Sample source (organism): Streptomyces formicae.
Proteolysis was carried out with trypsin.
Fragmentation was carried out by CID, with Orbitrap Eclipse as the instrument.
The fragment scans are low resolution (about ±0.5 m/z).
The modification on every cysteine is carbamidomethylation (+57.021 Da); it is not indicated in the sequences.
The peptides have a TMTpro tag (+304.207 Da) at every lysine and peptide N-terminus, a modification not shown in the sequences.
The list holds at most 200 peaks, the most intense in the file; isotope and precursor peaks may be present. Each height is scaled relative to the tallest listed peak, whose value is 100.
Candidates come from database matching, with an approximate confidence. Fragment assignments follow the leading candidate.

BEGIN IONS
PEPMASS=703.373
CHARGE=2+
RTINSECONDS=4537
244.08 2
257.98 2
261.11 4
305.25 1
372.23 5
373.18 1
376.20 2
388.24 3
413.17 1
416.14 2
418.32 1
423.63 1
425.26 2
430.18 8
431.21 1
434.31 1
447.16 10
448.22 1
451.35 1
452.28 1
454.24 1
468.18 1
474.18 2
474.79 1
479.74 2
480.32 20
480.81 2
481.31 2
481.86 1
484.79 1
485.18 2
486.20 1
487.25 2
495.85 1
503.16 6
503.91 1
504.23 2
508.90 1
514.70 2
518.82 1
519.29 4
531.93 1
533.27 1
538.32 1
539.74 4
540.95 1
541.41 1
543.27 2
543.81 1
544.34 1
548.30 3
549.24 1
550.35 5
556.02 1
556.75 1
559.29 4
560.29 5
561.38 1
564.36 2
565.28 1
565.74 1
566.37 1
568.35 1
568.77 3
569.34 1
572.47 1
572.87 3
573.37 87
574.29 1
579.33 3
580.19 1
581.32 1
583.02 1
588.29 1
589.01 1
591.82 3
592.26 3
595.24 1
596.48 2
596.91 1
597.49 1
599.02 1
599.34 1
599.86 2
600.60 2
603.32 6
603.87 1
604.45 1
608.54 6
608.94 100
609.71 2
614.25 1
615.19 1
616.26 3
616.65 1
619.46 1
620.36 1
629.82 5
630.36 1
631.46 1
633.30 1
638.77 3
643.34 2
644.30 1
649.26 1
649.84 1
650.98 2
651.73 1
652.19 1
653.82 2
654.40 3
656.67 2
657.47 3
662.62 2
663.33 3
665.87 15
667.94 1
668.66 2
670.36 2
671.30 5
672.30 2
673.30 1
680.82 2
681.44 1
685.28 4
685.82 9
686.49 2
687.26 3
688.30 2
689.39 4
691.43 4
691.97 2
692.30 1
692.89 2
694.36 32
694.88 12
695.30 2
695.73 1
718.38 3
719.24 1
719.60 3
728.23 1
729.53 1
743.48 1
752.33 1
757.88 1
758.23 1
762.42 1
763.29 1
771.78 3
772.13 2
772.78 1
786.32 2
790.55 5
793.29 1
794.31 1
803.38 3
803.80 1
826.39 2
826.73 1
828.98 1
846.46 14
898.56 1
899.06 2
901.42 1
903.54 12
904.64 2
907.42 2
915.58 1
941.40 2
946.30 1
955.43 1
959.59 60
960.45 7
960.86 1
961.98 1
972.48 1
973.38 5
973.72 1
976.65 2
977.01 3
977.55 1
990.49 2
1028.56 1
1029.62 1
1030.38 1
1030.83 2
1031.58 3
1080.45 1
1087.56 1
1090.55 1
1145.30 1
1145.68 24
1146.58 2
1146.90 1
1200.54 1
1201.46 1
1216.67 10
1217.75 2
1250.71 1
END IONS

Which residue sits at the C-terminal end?
Glycine, i.e. G.

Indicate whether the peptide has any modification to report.
No, nothing to report.

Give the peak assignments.
mz,ion
261.11,y3
376.20,b1
430.18,y4-NH3
431.21,y4-NH3 M+1
447.16,y4
448.22,y4 M+1
543.27,y5-NH3
560.29,y5
561.38,y5 M+1
603.32,b3
671.30,y6-NH3
672.30,y6-NH3 M+1
694.36,p-H2O++
718.38,b4
719.24,b4 M+1
786.32,y7-NH3
803.38,y7
846.46,b5
959.59,b6
960.45,b6 M+1
1145.68,b7
1146.58,b7 M+1
1216.67,b8
1217.75,b8 M+1

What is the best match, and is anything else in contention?
AQVDQLWANG (99%)

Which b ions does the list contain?
b1, b3, b4, b5, b6, b7 and b8.

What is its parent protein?
Extracellular small neutral protease (KY5_4170, A0A291QC92), residues 198 to 207.

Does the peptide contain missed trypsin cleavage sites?
Count: 0.

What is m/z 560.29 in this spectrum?
The peak at m/z 560.29 is assigned to y5, which represents the last 5 residues (LWANG), charge 1+.